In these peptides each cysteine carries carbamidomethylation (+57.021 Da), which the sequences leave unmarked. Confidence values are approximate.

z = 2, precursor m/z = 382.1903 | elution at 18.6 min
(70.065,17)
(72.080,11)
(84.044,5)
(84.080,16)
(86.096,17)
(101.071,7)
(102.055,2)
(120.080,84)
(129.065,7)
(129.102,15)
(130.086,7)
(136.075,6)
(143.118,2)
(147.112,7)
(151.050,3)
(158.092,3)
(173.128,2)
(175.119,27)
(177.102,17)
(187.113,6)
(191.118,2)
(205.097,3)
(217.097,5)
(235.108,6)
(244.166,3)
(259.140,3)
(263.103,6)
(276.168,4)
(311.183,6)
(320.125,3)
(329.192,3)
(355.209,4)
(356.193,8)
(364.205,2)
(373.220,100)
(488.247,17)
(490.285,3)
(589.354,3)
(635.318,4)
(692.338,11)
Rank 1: AGFDPTR - 0.99
Mods: none
Molecular formula: C33H50N10O11
Error: -0.0 ppm
Backbone bonds with an ion: 6 of 6
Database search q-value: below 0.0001
Protein: diaminopimelate decarboxylase (KIW84_024451, A0A9D5BCC6)
Taxon: Pisum sativum
Fragment matches: [(373.220, "y3"), (120.080, "Imm-F"), (175.119, "y1"), (488.247, "y4"), (177.102, "internal GF-CO"), (70.065, "Imm-P"), (692.338, "y6"), (356.193, "y3-NH3"), (101.071, "a2"), (129.065, "b2"), (263.103, "internal FD"), (235.108, "internal FD-CO"), (635.318, "y5"), (355.209, "y3-H2O"), (276.168, "y2"), (158.092, "y1-NH3"), (320.125, "internal GFD"), (259.140, "y2-NH3"), (205.097, "internal GF")]

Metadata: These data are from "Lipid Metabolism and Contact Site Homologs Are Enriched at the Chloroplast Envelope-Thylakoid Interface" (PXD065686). Sampled organism(s): Lathyrus oleraceus. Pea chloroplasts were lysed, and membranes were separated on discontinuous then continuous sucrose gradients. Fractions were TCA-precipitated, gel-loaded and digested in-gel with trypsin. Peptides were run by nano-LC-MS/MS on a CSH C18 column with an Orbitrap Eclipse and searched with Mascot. Sample conditions: material: chloroplast membrane fraction; extract: sucrose gradient membrane fraction, in-gel tryptic digest. Digested with trypsin. MS instrument: Orbitrap Eclipse.